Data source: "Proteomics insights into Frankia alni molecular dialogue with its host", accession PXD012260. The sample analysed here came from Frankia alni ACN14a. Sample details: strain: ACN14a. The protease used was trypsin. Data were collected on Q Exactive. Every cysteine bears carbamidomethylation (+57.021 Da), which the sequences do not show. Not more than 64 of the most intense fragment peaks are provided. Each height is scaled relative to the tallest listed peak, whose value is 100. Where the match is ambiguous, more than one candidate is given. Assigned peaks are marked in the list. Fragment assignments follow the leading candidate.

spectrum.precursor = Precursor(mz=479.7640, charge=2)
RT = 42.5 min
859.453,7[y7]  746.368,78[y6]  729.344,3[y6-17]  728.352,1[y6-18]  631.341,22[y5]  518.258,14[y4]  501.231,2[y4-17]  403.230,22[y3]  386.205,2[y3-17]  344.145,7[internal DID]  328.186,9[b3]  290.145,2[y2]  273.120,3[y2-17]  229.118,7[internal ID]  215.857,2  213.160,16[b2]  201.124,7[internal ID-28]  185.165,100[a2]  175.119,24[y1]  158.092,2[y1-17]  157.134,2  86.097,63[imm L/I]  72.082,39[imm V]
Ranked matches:
* VIDIDLDR (0.99)
Modifications: none; Elemental formula: C41H71N11O15; Theoretical neutral mass: 957.5131 Da; Mass error: +0.4 ppm; Intensity explained: 99%; Cleavages seen: 7 of 7; Protein: Small ribosomal subunit protein bS1 (rpsA, Q0RPU6); Species: Frankia alni; Observed mass: 957.513 Da; Order not shown by the fragments: none